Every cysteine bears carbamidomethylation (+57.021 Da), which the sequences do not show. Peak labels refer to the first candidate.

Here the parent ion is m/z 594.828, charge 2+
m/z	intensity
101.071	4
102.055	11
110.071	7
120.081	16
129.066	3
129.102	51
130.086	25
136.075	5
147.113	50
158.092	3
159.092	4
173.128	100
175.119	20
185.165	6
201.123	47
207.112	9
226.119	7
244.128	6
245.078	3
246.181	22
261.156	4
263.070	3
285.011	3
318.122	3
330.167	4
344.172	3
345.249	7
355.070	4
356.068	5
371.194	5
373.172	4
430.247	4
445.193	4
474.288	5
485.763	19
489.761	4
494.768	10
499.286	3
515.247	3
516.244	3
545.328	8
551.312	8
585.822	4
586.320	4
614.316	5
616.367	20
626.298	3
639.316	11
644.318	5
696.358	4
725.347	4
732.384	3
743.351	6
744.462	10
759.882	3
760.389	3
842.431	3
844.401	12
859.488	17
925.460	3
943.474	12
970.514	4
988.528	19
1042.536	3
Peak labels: 173.128 a2; 129.102 y1-H2O; 147.113 y1; 201.123 b2; 130.086 y1-NH3; 246.181 y2; 616.367 y6; 988.528 y9; 485.763 y9-H2O²⁺; 859.488 y8; 844.401 b8; 943.474 b9; 102.055 immonium E; 744.462 y7; 494.768 y9²⁺; 545.328 y5; 551.312 y10²⁺; 345.249 y3; 244.128 int. DK; 474.288 y4; 644.318 b6; 371.194 int. AAEV; 430.247 y8²⁺; 330.167 b3; 586.320 prec-NH3²⁺; 373.172 int. EDK; 585.822 prec-H2O²⁺; 445.193 b4; 970.514 y9-H2O; 1042.536 b10; 925.460 b9-H2O; 245.078 int. ED
What it could be: {"SLEDKAAEVVK": 0.99}
Mods: none
Formula: C51H89N13O19
Cleavages seen: 10 of 10
From protein: Structural maintenance of chromosomes protein 4 (SMC4, Q9NTJ3)
Protein positions: 964-974
Taxon: Homo sapiens
Order taken from the database: none

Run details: The sample comes from Homo sapiens. Sample conditions: strain: primary erythroid progenitor (CFU-E) cells; material: whole cell lysate; clinical group: healthy donor; treatment: unstimulated, growth factor deprived; method: label-free LC-MS/MS, Q Exactive. Proteins were digested with trypsin. These are HCD spectra.